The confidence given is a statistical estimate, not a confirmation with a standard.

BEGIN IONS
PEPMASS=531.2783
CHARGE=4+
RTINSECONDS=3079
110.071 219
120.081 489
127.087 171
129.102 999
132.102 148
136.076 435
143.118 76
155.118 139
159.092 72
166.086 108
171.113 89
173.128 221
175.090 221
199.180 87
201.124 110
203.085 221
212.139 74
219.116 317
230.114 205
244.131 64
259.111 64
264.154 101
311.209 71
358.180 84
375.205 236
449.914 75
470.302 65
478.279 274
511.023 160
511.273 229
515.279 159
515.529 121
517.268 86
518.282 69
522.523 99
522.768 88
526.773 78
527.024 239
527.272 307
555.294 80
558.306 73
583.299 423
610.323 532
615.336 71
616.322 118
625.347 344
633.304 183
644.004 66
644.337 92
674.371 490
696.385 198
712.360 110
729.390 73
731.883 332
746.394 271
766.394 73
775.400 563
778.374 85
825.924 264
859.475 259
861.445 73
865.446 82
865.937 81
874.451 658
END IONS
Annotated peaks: 166.086: y1 | 478.279: y4 | 625.347: y5 | 696.385: y6 | 610.323: y10++ | 674.371: y11++ | 449.914: y11+++ | 731.883: y12++ | 775.400: y13++ | 517.268: y13+++ | 825.924: y14++ | 874.451: y15++ | 583.299: y15+++ | 616.322: y16+++ | 375.205: b3 | 766.394: y13-H2O++ | 865.446: y15-H2O++ | 865.937: y15-NH3++ | 212.139: b2-CH4SO | 259.111: b2-NH3 | 311.209: b3-CH4SO | 358.180: b3-NH3 | 555.294: b5-H2O | 515.279: precursor-CH4SO++++ | 526.773: precursor-H2O++++ | 527.024: precursor-NH3++++ | 244.131: internal-DK | 120.081: imm(F) | 136.076: imm(Y) | 515.529: precursor-CH4SO++++ iso1 | 527.272: precursor-NH3++++ iso1
Best candidate: KM(ox)VPTSDKGRFYAFGRVF
Probability: 99%
Modified residues: oxidation on M2
Precursor mass error: +0.5 ppm
Bond coverage: 11 of 17
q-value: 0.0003
Protein match: Elongation factor 2 (EEF2, P13639)
Location: 400-417
Observed mass: 2121.084 Da
Order taken from the database: K1-M2, G9-Y12, G15-V17

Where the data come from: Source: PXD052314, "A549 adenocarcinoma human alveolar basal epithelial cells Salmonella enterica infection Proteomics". The study's record names Escherichia coli and Homo sapiens. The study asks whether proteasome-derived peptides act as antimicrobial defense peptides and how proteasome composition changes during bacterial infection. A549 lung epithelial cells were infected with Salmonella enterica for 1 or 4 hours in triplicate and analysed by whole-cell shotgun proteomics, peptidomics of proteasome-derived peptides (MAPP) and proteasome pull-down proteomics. Sample details: strain: A549; material: cells. No protease digestion was performed before the peptides were measured. The fragmentation method was HCD, and the measurements were made on Orbitrap Exploris 480.